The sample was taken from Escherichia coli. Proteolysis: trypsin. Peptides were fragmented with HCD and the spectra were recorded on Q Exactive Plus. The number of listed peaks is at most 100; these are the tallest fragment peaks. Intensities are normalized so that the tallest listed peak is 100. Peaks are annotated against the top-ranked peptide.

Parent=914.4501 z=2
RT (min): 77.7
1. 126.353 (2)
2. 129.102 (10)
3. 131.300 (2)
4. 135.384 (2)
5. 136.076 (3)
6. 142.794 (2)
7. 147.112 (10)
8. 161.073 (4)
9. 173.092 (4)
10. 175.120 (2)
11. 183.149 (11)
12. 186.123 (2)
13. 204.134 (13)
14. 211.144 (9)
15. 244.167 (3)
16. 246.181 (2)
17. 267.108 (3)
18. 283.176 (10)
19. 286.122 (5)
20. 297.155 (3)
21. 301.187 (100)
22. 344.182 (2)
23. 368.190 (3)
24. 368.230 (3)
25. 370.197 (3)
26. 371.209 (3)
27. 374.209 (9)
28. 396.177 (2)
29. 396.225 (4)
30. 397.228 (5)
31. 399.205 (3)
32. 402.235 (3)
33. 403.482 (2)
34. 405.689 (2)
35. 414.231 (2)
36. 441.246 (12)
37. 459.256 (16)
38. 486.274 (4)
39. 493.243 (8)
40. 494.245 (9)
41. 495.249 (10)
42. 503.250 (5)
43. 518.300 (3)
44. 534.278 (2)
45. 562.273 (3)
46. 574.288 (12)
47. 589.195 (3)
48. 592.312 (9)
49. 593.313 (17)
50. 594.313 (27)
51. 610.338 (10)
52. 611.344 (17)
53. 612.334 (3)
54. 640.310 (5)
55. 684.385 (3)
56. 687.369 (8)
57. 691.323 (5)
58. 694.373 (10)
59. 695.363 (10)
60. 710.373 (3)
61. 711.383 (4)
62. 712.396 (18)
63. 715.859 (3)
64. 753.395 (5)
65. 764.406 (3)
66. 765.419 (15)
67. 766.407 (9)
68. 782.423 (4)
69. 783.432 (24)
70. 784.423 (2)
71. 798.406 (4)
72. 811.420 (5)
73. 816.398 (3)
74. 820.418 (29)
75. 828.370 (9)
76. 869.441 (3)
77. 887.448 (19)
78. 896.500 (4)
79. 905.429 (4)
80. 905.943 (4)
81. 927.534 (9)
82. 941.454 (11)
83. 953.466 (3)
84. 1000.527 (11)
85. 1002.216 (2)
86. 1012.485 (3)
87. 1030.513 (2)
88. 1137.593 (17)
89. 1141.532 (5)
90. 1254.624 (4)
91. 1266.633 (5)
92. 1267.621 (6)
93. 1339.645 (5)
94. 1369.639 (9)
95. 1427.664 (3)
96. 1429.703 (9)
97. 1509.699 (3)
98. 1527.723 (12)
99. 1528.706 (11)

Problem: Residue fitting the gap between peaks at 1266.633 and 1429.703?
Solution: Taking the difference yields 163.070, in agreement with tyrosine (Y), residue mass 163.063.

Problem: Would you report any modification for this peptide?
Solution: Yes. To be listed: deamidation on N12.

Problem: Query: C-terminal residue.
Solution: Lysine, symbol K.

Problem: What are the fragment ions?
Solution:
y(1) 147.112
y(2) 204.134
y(3) 301.187
y(4) 402.235
y(5) 459.256
y(6) 574.288
y(7) 687.369
y(8) 816.398
y(9) 887.448
y(10) 1000.527
y(11) 1137.593
y(12) 1266.633
y(13) 1429.703
y(15)²⁺ 820.418
b(3) 286.122
b(4) 399.205
b(5) 562.273
b(6) 691.323
b(7) 828.370
b(8) 941.454
b(9) 1012.485
b(10) 1141.532
b(11) 1254.624
b(12) 1369.639
b(14) 1527.723
y(1)-H2O 129.102
y(2)-H2O 186.123
y(3)-H2O 283.176
y(5)-H2O 441.246
y(8)-H2O 798.406
y(9)-H2O 869.441
y(15)-H2O²⁺ 811.420
b(14)-H2O 1509.699
a(2) 161.073
a(4) 371.209
a(5) 534.278
precursor-H2O²⁺ 905.429
precursor-NH3²⁺ 905.943
int. PL-CO 183.149
int. PL 211.144
int. EH 267.108
int. PLY 374.209
int. PLYE 503.250
int. PLYEH 640.310
int. PLYEHI 753.395
imm Y 136.076

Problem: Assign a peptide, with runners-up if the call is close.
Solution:
* GMPLYEHIAELN[Deamidated]GTPGK, very high, 99%

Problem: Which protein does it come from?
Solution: Enolase (eno, P0A6Q1), residues 127 to 143.

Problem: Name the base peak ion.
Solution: m/z 301.187: y(3), the last 3 residues (PGK), charge 1+.